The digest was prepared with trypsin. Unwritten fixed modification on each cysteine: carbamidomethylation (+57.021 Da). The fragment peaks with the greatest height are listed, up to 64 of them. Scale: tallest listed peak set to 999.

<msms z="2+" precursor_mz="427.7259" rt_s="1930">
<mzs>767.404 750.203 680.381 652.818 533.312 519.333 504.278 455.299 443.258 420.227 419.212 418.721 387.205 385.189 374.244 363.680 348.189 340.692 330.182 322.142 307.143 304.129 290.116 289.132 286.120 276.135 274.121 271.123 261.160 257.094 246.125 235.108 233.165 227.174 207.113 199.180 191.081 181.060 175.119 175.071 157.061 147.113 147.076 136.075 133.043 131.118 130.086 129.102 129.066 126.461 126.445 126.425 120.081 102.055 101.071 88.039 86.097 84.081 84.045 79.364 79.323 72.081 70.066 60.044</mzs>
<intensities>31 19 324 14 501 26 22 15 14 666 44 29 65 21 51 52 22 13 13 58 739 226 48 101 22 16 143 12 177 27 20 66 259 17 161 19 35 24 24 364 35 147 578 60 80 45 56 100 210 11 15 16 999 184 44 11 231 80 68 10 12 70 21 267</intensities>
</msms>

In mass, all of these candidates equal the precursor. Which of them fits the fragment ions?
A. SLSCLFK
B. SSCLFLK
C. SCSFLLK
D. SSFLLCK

The answer is D.

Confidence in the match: confident
Fragment annotation:
147.113  y1
307.143  y2
420.227  y3
533.312  y4
680.381  y5
340.692  y5²⁺
767.404  y6
175.071  b2
322.142  b3
129.102  y1-H2O
130.086  y1-NH3
289.132  y2-H2O
290.116  y2-NH3
157.061  b2-H2O
304.129  b3-H2O
60.044  a1
147.076  a2
418.721  parent-H2O²⁺
419.212  parent-NH3²⁺
199.180  internal LL-CO
207.113  internal SF-CO
227.174  internal LL
233.165  internal FL-CO
235.108  internal SF
246.125  internal LC-CO
261.160  internal FL
274.121  internal LC
330.182  internal SFL-H2O
348.189  internal SFL
374.244  internal FLL
387.205  internal LLC
84.081  imm K-NH3
86.097  imm L/I
120.081  imm F
133.043  imm C(cam)